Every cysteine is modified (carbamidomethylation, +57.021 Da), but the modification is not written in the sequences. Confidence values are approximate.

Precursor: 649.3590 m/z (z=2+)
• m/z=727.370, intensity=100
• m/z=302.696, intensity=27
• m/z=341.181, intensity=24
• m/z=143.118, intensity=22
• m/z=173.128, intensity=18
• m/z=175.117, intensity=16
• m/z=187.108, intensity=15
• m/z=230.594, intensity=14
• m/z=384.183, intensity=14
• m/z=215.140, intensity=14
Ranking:
- VSITGIPAGTPER | 90%
Modified residues: none; Molecular formula: C56H96N16O19; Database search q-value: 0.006; Measured neutral mass: 1296.703 Da; Residues the ladder does not order: V1-S2, I3-I6, P7-E12
Peak annotations:
- y1, 175.117
- b2, 187.108
- int. IT, 215.140
- y3-17, 384.183
- y7, 727.370

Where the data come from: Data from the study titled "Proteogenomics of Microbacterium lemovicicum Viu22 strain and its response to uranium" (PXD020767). Organism: Microbacterium sp. LEw-1055. The proteins had been digested by trypsin. The spectra were recorded on Q Exactive HF.